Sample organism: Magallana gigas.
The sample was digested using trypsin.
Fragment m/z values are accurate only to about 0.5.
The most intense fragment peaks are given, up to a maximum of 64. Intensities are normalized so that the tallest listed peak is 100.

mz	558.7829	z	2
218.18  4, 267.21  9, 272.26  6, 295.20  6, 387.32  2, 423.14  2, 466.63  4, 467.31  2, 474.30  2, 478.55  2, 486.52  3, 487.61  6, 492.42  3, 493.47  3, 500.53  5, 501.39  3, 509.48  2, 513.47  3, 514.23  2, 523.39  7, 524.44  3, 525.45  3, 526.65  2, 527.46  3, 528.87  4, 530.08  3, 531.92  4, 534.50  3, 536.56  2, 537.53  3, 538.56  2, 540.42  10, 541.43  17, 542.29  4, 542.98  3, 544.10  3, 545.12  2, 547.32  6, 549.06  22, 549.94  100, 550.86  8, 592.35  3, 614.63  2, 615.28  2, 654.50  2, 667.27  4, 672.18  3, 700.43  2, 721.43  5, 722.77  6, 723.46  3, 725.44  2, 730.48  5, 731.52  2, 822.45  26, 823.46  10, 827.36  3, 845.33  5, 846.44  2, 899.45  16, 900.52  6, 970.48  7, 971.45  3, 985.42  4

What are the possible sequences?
{"AAEDLRNEAK": "98%"}

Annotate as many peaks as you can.
218.18: y2 | 730.48: y6 | 272.26: b3 | 387.32: b4 | 899.45: b8 | 970.48: b9 | 549.94: prec-H2O^2 | 731.52: y6+i | 900.52: b8+i | 971.45: b9+i